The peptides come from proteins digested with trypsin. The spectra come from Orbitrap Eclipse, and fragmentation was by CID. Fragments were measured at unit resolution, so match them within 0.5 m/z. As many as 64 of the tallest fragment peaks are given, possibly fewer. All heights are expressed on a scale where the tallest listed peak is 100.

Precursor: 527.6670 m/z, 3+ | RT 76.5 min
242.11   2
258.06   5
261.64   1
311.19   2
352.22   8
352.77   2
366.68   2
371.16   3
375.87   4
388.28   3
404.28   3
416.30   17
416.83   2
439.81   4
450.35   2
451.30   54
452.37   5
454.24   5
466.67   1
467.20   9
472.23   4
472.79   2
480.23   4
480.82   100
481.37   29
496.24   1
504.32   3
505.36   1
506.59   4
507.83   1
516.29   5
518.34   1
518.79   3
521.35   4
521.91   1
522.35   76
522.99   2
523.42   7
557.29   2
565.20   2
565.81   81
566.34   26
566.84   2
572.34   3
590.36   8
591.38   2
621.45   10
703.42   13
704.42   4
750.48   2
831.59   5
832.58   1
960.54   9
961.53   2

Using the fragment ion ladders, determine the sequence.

The precursor ion (m/z 527.6670, charge 3+) has a neutral mass of 1579.979 Da.

Series: y; read from: C-terminus; start: water plus a proton (19.018):
y1 451.30: +432.28 = K(+304.21)
y2 522.35: +71.05 = A
y3 621.45: +99.10 = V
y4 750.48: +129.03 = E
From the final y ion to the whole peptide (MH+): 830.51 = a gap, left open

b-ion series, N-terminus onward, starting at 1.007 (a proton):
b1 404.28: +403.27 = V with the terminal +304.21
b ion 590.36: +186.08 = a gap (could be W, or A + D, or E + G, or S + V, in either order)
b ion 703.42: +113.06 = L/I
b ion 831.59: +128.17 = Q
b ion 960.54: +128.95 = E
Gap between the last b ion and the whole peptide (MH+, less water): 602.44 = a gap, left open

Reading, N- to C-terminus: [+304.2071]-V[186.08 Da]LQEVAK[+304.2071] (unresolved stretches are given as masses). I and L are not distinguished.

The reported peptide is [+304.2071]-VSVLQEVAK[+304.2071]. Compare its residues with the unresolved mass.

SV accounts for the 186.08 gap (calc. 186.100).
Its calculated mass is 1579.979 Da, and the precursor gives 1579.979.

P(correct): 99%
Peak assignments: {"b4++": 352.22, "y4++": 375.87, "b1": 404.28, "b5++": 416.30, "y5++": 439.81, "y1": 451.30, "y1 13C": 452.37, "b6++": 480.82, "y2-H2O": 504.32, "y2-H2O 13C": 505.36, "y2": 522.35, "b8++": 565.81, "b3-H2O": 572.34, "b3": 590.36, "b3 13C": 591.38, "y3": 621.45, "b4": 703.42, "b4 13C": 704.42, "y4": 750.48, "b5": 831.59, "b5 13C": 832.58, "b6": 960.54, "b6 13C": 961.53}